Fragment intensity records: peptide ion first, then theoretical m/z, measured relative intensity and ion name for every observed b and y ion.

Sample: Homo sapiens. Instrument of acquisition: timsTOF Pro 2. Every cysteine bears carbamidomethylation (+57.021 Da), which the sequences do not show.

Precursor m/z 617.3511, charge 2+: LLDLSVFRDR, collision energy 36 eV
(1120.61, 145) y9; (1059.58, 308) b9; (1007.53, 371) y8; (892.50, 430) y7; (779.42, 262) y6
(692.38, 276) y5; (641.39, 375) b6; (593.32, 122) y4; (542.32, 81) b5; (446.25, 240) y3
(342.20, 1000) b3

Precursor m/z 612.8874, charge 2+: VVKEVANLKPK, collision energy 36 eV
(1125.70, 297) y10; (1026.63, 1000) y9; (981.61, 337) b9; (898.54, 495) y8; (853.51, 243) b8
(769.49, 431) y7; (740.43, 238) b7; (670.42, 510) y6; (626.39, 282) b6; (599.39, 267) y5
(555.35, 302) b5; (456.28, 436) b4; (372.26, 356) y3; (244.17, 371) y2

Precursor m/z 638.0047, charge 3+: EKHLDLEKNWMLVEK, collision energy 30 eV
(1047.57, 399) y8; (993.54, 368) b8; (919.47, 393) y7; (891.98, 546) y14++; (865.44, 356) b7
(827.93, 1000) y13++; (818.93, 656) b13++; (805.43, 429) y6; (769.40, 344) b12++; (759.41, 380) y12++
(736.40, 436) b6; (702.86, 558) y11++; (645.35, 994) y10++; (623.31, 411) b5; (619.35, 368) y5
(588.81, 767) y9++; (554.29, 540) b9++; (508.29, 417) b4; (497.27, 564) b8++; (488.31, 399) y4
(460.24, 540) y7++; (395.20, 497) b3; (375.22, 129) y3; (276.16, 417) y2; (258.14, 503) b2

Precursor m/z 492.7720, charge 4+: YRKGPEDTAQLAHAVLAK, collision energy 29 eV
(846.41, 446) b7; (822.52, 653) y8; (709.44, 380) y7; (619.35, 529) y12++; (573.78, 1000) b10++
(505.29, 364) b4; (501.34, 653) y5; (218.15, 620) y2

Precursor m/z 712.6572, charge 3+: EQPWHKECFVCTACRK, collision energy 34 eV
(1201.53, 456) y9; (939.93, 869) y14++; (894.43, 351) y7; (891.41, 1000) y13++; (798.37, 614) y12++
(795.36, 272) y6; (751.32, 693) b11++; (729.84, 825) y11++; (665.79, 719) y10++; (635.33, 351) y5
(621.77, 684) b9++; (601.27, 421) y9++; (534.28, 482) y4; (521.25, 754) y8++; (463.24, 631) y3
(447.72, 535) y7++; (398.18, 754) y6++; (355.16, 719) b3; (258.11, 544) b2

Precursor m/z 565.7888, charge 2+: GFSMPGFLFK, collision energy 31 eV
(926.48, 138) y8; (839.45, 272) y7; (708.41, 1000) y6; (407.27, 421) y3; (292.13, 181) b3

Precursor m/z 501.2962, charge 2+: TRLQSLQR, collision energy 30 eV
(827.47, 592) b7; (744.44, 583) y6; (631.35, 563) y5; (586.33, 87) b5; (503.29, 952) y4
(499.30, 952) b4; (371.24, 1000) b3; (303.18, 553) y2

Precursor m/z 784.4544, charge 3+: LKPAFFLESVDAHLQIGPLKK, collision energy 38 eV
(1405.82, 582) y13; (1104.69, 408) y10; (1055.59, 827) y19++; (1007.06, 92) y18++; (971.54, 929) y17++
(946.54, 949) b8; (934.01, 837) b17++; (898.01, 959) y16++; (896.59, 623) y8; (848.96, 725) b15++
(824.48, 1000) y15++; (784.93, 643) b14++; (783.51, 388) y7; (704.41, 806) b6; (703.41, 888) y13++
(655.45, 765) y6; (552.85, 653) y10++; (542.37, 643) y5; (485.34, 449) y4; (242.19, 561) b2

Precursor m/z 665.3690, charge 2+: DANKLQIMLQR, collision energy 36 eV
(1029.62, 198) y8; (1027.56, 90) b9; (914.48, 315) b8; (901.53, 126) y7; (788.44, 1000) y6
(783.44, 504) b7; (670.35, 626) b6; (660.39, 356) y5; (547.30, 243) y4; (542.29, 216) b5
(429.21, 320) b4; (416.26, 342) y3; (303.18, 207) y2

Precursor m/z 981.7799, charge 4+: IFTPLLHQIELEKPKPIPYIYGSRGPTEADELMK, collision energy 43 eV
(1181.61, 667) y21++; (1133.08, 1000) y20++; (1069.04, 634) y19++; (1020.51, 634) y18++; (999.59, 581) b17++
(950.55, 548) b8; (706.34, 742) y6; (362.21, 720) b3

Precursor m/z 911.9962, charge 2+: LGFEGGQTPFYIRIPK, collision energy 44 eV
(1376.77, 291) y12; (1310.64, 291) b12; (1033.62, 359) y8; (936.57, 505) y7; (790.37, 699) b8
(626.43, 1000) y5; (513.35, 650) y4

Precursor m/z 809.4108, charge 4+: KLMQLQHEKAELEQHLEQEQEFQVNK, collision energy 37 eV
(1578.83, 281) b13; (1391.68, 864) y11; (1278.60, 641) y10; (1149.55, 815) y9; (1021.49, 476) y8
(1008.53, 379) b8; (893.42, 573) y14++; (853.95, 1000) b14++; (789.92, 787) b13++; (504.77, 796) b8++

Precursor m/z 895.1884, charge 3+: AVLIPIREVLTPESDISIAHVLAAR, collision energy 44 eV
(1478.80, 215) y14; (1431.86, 250) b13; (1381.74, 486) y13; (1257.23, 833) y23++; (1252.70, 146) y12
(1205.76, 438) b11; (1200.68, 417) y22++; (1184.19, 431) b22++; (1165.67, 354) y11; (1144.14, 472) y21++
(1127.64, 771) b21++; (1104.71, 299) b10; (1050.64, 542) y10; (991.63, 535) b9; (961.02, 681) y18++
(937.56, 583) y9; (896.50, 271) y17++; (874.00, 528) b16++; (850.53, 521) y8; (846.97, 521) y16++
(817.46, 1000) b15++; (790.43, 403) y15++; (763.52, 326) b7; (739.90, 729) y14++; (737.44, 806) y7
(666.40, 535) y6; (626.85, 826) y12++; (603.38, 562) b11++; (529.35, 542) y5; (525.82, 354) y10++
(469.28, 639) y9++; (430.28, 444) y4; (397.28, 507) b4; (284.20, 160) b3

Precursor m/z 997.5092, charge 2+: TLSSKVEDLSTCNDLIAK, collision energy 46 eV
(1249.61, 667) y11; (1134.58, 212) y10; (1060.55, 606) b10; (1021.50, 636) y9; (973.52, 1000) b9
(934.47, 455) y8; (860.44, 364) b8; (833.42, 646) y7; (745.41, 333) b7; (616.37, 909) b6
(517.30, 596) b5; (444.32, 808) y4